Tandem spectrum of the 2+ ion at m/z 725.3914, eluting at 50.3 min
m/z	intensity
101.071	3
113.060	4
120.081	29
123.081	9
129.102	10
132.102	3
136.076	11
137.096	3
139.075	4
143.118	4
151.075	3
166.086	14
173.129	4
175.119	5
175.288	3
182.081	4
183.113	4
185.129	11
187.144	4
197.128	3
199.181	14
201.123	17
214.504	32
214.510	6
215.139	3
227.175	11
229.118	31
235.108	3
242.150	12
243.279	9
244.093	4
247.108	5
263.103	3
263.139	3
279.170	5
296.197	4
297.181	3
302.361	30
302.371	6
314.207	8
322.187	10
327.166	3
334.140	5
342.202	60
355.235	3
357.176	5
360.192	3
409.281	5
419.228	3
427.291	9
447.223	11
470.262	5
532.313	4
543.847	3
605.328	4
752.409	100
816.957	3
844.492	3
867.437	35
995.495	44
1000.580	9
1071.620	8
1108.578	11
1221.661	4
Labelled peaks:
101.071 → immonium Q
120.081 → immonium F
175.119 → y1
199.181 → int(LL-CO)
201.123 → a2
227.175 → int(LL)
229.118 → b2
235.108 → int(FS)
242.150 → int(LQ)
244.093 → int(QD)
314.207 → a3
322.187 → y2
342.202 → b3
355.235 → int(LLQ)
357.176 → int(LQD)
470.262 → int(DLLQ)
752.409 → y6
867.437 → y7
995.495 → y8
1108.578 → y9
1221.661 → y10
First choice: LDLLQDPFSVFR
Confidence in the match: 99%
Modifications: none
Formula: C68H104N16O19
Calculated monoisotopic mass: 1448.7664 Da
Precursor mass error: +1.3 ppm
Matched intensity: 60%
Bonds covered: 7 of 11
Residues the ladder does not order: L1-D2, P7-V10

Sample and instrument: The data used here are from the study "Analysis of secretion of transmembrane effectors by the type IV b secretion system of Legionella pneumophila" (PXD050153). Species of origin: Legionella pneumophila. Proteolytic enzyme: trypsin. Instrument: Q Exactive, HCD.